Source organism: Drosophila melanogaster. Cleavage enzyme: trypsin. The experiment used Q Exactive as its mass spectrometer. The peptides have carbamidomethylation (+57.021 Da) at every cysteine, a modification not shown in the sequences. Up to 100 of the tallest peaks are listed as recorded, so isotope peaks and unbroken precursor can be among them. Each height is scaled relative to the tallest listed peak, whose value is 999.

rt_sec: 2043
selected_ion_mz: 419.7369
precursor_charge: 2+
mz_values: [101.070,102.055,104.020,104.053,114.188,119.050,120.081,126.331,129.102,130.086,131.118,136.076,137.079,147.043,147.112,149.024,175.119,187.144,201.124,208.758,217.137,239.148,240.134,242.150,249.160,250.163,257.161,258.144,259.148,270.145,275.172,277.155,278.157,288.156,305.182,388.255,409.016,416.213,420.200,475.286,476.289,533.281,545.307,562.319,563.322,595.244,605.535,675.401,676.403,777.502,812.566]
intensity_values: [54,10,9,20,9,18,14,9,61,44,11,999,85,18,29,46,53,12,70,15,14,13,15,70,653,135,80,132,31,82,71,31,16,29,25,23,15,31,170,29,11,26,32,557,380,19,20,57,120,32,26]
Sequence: YISSLQK, 99%
Modified residues: none
Chemical formula: C38H63N9O12
Calculated monoisotopic mass: 837.4596 Da
Matched intensity: 83%
Bond coverage: 6 of 6
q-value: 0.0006
Organism: Drosophila melanogaster
Order taken from the database: none
Peak assignments: 101.070 (imm(Q)) | 129.102 (y1-H2O) | 130.086 (y1-NH3) | 136.076 (imm(Y)) | 137.079 (imm(Y) isotope) | 147.112 (y1) | 201.124 (internal-IS) | 242.150 (internal-LQ) | 249.160 (a2) | 250.163 (a2 isotope) | 257.161 (y2-H2O) | 258.144 (y2-NH3) | 259.148 (y2-NH3 isotope) | 270.145 (internal-ISS-H2O) | 275.172 (y2) | 277.155 (b2) | 288.156 (internal-ISS) | 388.255 (y3) | 416.213 (internal-SSLQ) | 475.286 (y4) | 476.289 (y4 isotope) | 562.319 (y5) | 563.322 (y5 isotope) | 675.401 (y6)